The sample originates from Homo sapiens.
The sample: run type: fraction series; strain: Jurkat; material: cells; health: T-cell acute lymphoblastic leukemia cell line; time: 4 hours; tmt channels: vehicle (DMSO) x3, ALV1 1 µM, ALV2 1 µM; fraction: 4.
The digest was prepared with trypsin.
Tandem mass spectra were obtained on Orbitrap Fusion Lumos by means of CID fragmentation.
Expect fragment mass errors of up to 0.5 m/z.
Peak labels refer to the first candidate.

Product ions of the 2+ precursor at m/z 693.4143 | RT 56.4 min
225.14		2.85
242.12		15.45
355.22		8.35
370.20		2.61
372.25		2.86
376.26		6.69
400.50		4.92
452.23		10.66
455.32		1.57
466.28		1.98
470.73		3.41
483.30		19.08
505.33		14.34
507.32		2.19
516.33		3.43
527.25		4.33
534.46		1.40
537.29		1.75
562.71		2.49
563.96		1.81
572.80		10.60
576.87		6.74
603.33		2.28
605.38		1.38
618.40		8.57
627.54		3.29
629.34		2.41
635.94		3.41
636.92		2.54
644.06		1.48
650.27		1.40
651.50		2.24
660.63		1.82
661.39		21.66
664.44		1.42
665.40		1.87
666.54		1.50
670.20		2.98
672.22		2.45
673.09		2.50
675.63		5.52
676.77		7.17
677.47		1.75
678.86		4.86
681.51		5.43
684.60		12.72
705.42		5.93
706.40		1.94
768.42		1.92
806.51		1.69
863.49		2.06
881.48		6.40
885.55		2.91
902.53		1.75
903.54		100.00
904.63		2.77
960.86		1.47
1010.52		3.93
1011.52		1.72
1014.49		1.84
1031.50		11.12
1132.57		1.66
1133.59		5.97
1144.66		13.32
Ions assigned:
m/z 376.26: y1+
m/z 505.33: y2+
m/z 618.40: y3+
m/z 705.42: y4+
m/z 903.54: y6+
m/z 452.23: y6++
m/z 1031.50: y7+
m/z 516.33: y7++
m/z 1144.66: y8+
m/z 572.80: y8++
m/z 242.12: b2+
m/z 355.22: b3+
m/z 483.30: b4+
m/z 681.51: b6+
m/z 768.42: b7+
m/z 881.48: b8+
m/z 1010.52: b9+
m/z 885.55: y6-H2O+
m/z 225.14: b2-NH3+
m/z 466.28: b4-NH3+
m/z 863.49: b8-H2O+
m/z 684.60: prec-H2O++
m/z 706.40: y4+ M+1
m/z 904.63: y6+ M+1
m/z 1011.52: b9+ M+1
Matches:
1. IQLQPTSIEK(+229.16) - confident
Formula: C59[13C]4H109N14[15N]O19
Calculated mass: 1384.8129 Da
Mass error: +0.8 ppm
Explained intensity: 68%
Backbone bonds with an ion: 7 of 9
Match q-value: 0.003
From protein: Mannose-1-phosphate guanylyltransferase catalytic subunit beta (GMPPB, Q9Y5P6)
Position in protein: 186-195
Taxon: Homo sapiens
Residues whose order the peaks leave open: I1-Q2, P5-T6